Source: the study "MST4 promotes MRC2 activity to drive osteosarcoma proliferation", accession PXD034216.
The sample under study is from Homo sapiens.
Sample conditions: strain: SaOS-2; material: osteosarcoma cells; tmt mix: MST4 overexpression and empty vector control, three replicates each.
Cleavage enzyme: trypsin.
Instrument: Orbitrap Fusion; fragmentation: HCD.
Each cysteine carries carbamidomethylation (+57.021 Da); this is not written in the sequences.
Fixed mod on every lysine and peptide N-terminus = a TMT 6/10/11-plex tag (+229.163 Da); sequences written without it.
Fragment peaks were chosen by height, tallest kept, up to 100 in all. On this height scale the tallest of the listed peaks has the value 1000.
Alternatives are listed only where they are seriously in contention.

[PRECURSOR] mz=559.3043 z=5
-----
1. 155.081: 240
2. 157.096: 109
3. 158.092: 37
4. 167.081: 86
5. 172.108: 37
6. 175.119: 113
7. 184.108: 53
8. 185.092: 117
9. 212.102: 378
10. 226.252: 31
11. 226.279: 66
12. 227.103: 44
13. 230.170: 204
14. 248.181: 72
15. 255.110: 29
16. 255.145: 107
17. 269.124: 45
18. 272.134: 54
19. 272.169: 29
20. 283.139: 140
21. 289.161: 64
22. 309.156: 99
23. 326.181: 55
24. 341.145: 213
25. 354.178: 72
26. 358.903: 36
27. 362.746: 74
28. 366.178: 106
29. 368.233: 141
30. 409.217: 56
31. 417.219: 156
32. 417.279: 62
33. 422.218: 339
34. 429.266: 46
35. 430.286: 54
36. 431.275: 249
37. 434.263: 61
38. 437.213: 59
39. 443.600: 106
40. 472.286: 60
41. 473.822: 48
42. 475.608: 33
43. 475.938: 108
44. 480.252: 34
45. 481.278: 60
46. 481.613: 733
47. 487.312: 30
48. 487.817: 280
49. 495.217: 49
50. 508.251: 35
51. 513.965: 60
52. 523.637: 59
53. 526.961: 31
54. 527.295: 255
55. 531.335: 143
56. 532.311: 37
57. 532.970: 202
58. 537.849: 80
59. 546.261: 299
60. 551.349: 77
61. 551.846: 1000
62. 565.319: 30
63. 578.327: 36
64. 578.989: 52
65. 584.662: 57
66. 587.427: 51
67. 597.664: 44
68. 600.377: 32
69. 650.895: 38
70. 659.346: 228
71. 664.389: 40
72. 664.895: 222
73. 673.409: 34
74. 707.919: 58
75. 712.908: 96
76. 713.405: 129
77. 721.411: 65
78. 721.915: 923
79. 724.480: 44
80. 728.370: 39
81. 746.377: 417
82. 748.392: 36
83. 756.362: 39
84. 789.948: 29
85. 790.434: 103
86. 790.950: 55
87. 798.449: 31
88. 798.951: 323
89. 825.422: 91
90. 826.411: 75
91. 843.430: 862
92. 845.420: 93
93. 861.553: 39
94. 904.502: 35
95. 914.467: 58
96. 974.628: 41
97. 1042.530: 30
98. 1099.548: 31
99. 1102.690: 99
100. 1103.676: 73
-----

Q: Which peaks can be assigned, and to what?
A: internal-PG 155.081, internal-PS-CO 157.096, y1-NH3 158.092, internal-PS-H2O 167.081, y1 175.119, internal-NP-CO 184.108, internal-PS 185.092, internal-NP 212.102, internal-PE 227.103, intact tag 230.170, internal-NPG 269.124, y2-NH3 272.134, internal-PGGA 283.139, y2 289.161, internal-PGPG 309.156, internal-PEN 341.145, internal-PGGAA 354.178, b2++ 362.746, internal-NPGP 366.178, b5+++ 368.233, y3 417.219, y7++ 422.218, b3++ 431.275, internal-PGPGGA 437.213, b7+++ 443.600, b8+++ 481.613, b4++ 487.817, internal-PENPG 495.217, b9+++ 513.965, b10+++ 532.970, y4 546.261, b5++ 551.846, b11+++ 565.319, b1 587.427, b6++ 600.377, y5 659.346, b7++ 664.895, b8-H2O++ 712.908, b8-NH3++ 713.405, b8++ 721.915, b2 724.480, y6-H2O 728.370, y6 746.377, b10-H2O++ 789.948, b10-NH3++ 790.434, b10++ 798.951, y7-H2O 825.422, y7-NH3 826.411, y7 843.430, b13++ 904.502, y8 914.467, b4 974.628, y10 1042.530, y11 1099.548, b5 1102.690

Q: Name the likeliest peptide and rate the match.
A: KHHLQPENPGPGGAAPSLEQNR
Match confidence: near certain, 99%

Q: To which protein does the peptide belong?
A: Ribosomal RNA processing protein 1 homolog B (RRP1B, Q14684), residues 406 to 427.

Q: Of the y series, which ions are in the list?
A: y1, y2, y3, y4, y5, y6, y7, y8, y10 and y11.